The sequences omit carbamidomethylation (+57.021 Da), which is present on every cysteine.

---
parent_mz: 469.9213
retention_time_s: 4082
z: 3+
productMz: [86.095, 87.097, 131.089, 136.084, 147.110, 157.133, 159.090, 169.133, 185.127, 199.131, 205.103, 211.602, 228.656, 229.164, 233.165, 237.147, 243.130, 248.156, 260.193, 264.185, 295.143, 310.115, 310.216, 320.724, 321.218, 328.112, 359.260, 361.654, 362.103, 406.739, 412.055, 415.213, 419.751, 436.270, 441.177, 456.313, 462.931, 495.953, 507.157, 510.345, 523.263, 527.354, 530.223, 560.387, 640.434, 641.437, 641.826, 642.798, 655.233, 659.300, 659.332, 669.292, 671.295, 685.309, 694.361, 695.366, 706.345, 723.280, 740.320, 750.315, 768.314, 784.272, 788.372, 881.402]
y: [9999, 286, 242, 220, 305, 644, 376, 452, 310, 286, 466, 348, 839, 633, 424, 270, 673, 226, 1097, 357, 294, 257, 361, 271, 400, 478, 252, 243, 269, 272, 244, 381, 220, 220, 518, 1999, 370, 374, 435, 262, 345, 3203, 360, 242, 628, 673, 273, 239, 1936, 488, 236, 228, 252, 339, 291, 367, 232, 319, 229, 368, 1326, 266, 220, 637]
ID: DTHADDLLAPVLK
Confidence: secure
Close rivals: -
Calculated mass: 1406.7405 Da
Precursor error: +1.1 ppm
Explained intensity: 58%
Bonds covered: 6 of 12
Interpreted peaks: 260.193 (y2), 359.260 (y3), 456.313 (y4), 527.354 (y5), 264.185 (y5++), 640.434 (y6), 320.724 (y6++), 655.233 (b6), 768.314 (b7), 881.402 (b8), 750.315 (b7-H2O), 740.320 (a7), 157.133 (internal LA-CO), 185.127 (internal LA), 86.095 (Imm-L/I), 87.097 (Imm-L/I iso1)

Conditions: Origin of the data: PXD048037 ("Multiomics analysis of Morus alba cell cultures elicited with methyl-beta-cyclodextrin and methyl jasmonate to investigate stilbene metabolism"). The sample under study is from Morus alba. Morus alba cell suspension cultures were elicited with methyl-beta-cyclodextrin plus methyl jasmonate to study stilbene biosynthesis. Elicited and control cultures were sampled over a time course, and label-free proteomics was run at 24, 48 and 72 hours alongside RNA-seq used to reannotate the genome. The protein sample was treated with trypsin for digestion. Mass spectrometer: 6550 iFunnel Q-TOF LC/MS. Fragmentation method: CID.